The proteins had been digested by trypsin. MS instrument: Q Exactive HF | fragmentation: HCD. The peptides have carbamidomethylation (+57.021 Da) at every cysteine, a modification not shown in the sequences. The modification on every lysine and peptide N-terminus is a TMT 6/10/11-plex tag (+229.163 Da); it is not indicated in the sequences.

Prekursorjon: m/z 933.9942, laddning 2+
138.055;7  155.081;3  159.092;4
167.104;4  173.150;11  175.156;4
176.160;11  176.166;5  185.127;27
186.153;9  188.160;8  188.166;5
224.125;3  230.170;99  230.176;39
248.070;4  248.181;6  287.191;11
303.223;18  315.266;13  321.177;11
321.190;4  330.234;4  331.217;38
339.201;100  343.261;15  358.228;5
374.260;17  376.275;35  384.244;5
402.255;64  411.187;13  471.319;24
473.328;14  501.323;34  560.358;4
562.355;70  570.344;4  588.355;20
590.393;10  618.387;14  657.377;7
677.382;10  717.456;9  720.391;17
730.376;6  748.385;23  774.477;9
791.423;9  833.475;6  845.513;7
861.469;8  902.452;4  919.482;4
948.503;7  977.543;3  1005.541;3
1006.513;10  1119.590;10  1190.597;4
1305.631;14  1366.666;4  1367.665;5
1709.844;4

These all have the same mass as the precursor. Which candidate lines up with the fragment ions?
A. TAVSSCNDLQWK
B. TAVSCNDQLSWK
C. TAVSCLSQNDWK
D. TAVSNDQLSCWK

Option C. For the b and y ions, the match counts are 8 for A, 11 for B, 17 for C and 8 for D.

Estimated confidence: high
Explained peaks:
  376.275 y1
  562.355 y2
  677.382 y3
  791.423 y4
  919.482 y5
  1006.513 y6
  1119.590 y7
  1366.666 y9
  331.217 b1
  402.255 b2
  501.323 b3
  588.355 b4
  748.385 b5
  861.469 b6
  948.503 b7
  1190.597 b9
  1305.631 b10
  902.452 y5-NH3
  384.244 b2-H2O
  570.344 b4-H2O
  730.376 b5-H2O
  303.223 a1
  374.260 a2
  473.328 a3
  560.358 a4
  720.391 a5
  833.475 a6
  248.070 SC internal
  159.092 imm(W)
  230.170 tag ion
  1367.665 y9 iso1